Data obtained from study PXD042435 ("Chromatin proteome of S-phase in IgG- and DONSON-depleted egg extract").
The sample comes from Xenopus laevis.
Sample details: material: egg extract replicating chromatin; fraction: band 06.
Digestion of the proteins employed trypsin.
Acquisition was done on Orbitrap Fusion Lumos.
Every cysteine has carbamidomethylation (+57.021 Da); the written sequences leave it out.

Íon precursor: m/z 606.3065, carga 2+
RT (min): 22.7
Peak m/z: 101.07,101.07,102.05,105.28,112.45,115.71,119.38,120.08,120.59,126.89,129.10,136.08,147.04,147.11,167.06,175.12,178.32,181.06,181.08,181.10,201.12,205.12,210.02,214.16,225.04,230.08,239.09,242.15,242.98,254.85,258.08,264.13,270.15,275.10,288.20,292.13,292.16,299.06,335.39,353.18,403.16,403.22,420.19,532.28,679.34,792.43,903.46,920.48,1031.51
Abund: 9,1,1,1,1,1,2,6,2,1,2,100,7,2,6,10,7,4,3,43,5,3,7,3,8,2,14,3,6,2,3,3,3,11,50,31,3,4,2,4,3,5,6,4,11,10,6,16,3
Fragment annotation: [(136.08, "imm Y"), (288.20, "y2"), (292.13, "b2"), (920.48, "y7"), (679.34, "y5"), (275.10, "b2-NH3"), (175.12, "y1"), (792.43, "y6"), (101.07, "imm Q"), (420.19, "b3"), (903.46, "y7-NH3"), (120.08, "imm F"), (532.28, "y4"), (264.13, "a2"), (214.16, "QL-CO internal"), (403.16, "b3-NH3"), (1031.51, "y8-NH3"), (242.15, "QL internal"), (102.05, "imm E")]
ID: YQQLFEDLR, tentative, 50%; YQQLFEDIR, tentative, 50%
Observed mass: 1210.598 Da